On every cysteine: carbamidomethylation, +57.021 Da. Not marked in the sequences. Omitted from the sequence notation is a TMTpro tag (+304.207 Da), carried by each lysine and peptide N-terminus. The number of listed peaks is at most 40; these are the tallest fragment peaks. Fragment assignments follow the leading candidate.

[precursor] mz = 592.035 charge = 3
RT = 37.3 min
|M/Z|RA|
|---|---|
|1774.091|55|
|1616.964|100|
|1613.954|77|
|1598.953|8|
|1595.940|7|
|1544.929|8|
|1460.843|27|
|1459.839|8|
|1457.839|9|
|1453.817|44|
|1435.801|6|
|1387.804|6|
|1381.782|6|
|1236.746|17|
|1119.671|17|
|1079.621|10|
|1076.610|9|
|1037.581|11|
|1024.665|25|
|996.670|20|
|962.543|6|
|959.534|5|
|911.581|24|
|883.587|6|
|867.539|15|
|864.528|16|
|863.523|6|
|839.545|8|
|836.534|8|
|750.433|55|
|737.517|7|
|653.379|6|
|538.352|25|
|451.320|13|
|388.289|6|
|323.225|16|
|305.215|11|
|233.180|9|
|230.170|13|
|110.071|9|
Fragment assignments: 451.320 [y1]; 538.352 [y2]; 653.379 [y3]; 750.433 [y4]; 863.523 [y5]; 1037.581 [y7]; 737.517 [b1]; 911.581 [b3]; 1024.665 [b4]; 1236.746 [b6]; 883.587 [a3]; 996.670 [a4]; 1774.091 [p]; 305.215 [intact tag]
Candidates:
1. KSSLPN[Deamidated]SK (confident)
Modifications: deamidation on N6
Formula: C60[13C]21H139N13[15N]6O23
Share of listed intensity explained: 39%
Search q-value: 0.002
Species: Rattus norvegicus

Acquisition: Organism(s): Rattus norvegicus. Sample details: material: hippocampus; time: aged (70 weeks old at start); tmt mix: ethanol gavage and water gavage rats; fraction: 12. The digestion used trypsin. Mass spectrometer used: Q Exactive HF.